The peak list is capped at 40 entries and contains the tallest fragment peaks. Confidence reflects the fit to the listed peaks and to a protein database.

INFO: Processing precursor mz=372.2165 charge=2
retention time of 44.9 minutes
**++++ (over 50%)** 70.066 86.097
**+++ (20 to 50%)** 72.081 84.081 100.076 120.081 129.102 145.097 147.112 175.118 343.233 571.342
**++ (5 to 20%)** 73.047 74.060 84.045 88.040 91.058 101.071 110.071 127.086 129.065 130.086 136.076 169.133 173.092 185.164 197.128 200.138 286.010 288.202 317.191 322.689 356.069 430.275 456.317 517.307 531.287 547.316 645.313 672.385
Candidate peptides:
#1 ATDLPVK (fairly confident)
Chemical formula: C33H58N8O11
Matched intensity: 62%
Backbone bonds with an ion: 5 of 6
Organism: Saccharomyces cerevisiae
Order not shown by the fragments: P5-V6
Peaks accounted for: 147.112 y1; 343.233 y3; 456.317 y4; 571.342 y5; 672.385 y6; 173.092 b2; 129.102 y1-H2O; 130.086 y1-NH3; 145.097 a2; 169.133 internal PV-CO; 197.128 internal PV; 70.066 imm(P); 72.081 imm(V); 74.060 imm(T); 84.081 imm(K-NH3); 86.097 imm(L/I); 88.040 imm(D)

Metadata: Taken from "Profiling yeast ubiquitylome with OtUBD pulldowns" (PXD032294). The specimen is from Saccharomyces cerevisiae. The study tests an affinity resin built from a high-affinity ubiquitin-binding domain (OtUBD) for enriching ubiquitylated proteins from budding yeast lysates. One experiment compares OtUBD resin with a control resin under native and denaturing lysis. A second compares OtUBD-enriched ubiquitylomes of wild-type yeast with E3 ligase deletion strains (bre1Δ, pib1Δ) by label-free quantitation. Sample details: material: whole cell lysate, affinity pulldown eluate; medium: YPD; time: mid-exponential phase. Digested with trypsin. Instrument used: Q Exactive.